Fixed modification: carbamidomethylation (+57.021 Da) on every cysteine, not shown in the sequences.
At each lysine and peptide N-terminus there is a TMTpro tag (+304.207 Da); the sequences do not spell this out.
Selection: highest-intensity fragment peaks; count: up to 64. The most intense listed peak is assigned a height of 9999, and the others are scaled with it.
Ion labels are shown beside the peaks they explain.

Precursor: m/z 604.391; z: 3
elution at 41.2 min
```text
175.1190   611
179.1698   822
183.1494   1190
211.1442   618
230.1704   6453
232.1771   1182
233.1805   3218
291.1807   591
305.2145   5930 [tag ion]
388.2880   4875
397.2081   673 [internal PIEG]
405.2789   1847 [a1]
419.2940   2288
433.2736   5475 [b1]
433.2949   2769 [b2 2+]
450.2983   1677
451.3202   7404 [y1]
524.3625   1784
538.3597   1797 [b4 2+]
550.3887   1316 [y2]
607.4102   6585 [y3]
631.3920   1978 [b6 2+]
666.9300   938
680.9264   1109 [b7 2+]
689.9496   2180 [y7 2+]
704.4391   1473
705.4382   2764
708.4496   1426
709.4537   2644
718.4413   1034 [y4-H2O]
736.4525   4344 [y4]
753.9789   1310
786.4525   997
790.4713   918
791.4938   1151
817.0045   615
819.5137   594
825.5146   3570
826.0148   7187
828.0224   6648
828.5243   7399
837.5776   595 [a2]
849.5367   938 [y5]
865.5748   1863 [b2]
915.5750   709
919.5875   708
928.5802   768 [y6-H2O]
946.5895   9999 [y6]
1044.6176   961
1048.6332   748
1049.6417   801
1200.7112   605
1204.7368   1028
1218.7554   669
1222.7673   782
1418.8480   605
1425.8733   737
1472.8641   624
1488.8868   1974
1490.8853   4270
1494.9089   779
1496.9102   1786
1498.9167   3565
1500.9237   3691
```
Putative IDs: {"QKPIEGVK": "confident, 99%"}
PTMs: only the fixed ones
Calculated monoisotopic mass: 1810.1498 Da
Cleavages seen: 7 of 7
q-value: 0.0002
Protein match: Iron-sulfur cluster transfer protein NUBPL (NUBPL, Q8TB37)
Taxon: Homo sapiens
Neutral mass: 1810.151 Da
Stretches of unproven order: none

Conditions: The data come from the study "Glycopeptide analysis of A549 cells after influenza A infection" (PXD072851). The sample: organism: Homo sapiens; influenza A virus; strain: A549; material: cells; fraction: F14. Cleaved with trypsin. MS/MS fragmentation: HCD.